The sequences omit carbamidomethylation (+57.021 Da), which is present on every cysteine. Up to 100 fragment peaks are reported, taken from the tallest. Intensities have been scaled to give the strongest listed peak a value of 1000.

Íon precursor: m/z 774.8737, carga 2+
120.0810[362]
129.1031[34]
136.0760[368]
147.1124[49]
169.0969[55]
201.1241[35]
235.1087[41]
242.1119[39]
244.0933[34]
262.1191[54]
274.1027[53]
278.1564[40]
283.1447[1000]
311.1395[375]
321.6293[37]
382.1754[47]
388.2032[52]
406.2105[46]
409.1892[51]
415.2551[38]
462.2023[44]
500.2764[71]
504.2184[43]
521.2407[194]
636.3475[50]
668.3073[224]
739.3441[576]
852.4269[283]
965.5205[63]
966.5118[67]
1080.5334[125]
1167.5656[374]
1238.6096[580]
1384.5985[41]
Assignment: FYASDLIAFDQMK (99%)
Mods: none
Molecular formula: C72H105N15O21S
Intensity explained: 89%
Cleavages seen: 11 of 12
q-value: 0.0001
From protein: Protein argonaute-2-like (LOC113497680, A0A7E5VYF7)
Position in protein: 318-330
Species: Trichoplusia ni
Measured neutral mass: 1547.733 Da
Annotation: 147.1124: y1 +K | 278.1564: y2 +M | 406.2105: y3 +Q | 521.2407: y4 +D | 668.3073: y5 +F | 739.3441: y6 +A | 852.4269: y7 +I | 965.5205: y8 +L | 1080.5334: y9 +D | 1167.5656: y10 +S | 1238.6096: y11 +A | 311.1395: b2 +FY | 382.1754: b3 +A | 129.1031: y1-18 | 388.2032: y3-18 | 504.2184: y4-17 | 283.1447: a2 | 235.1087: internal-YA | 244.0933: internal-DQ | 274.1027: internal-ASD | 120.0810: immonium F | 136.0760: immonium Y

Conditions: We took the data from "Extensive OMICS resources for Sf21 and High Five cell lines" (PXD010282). Species listed for the study: Spodoptera frugiperda and Trichoplusia ni. Experimental condition: strain: High Five; material: cells; extract: tryptic peptides, high pH reversed-phase prefractionated; method: MaxQuant Andromeda peak list, HCD FTMS. Protein digestion was performed with trypsin. The peak lists were processed by MaxQuant, which moves fragments of known charge to their 1+ m/z.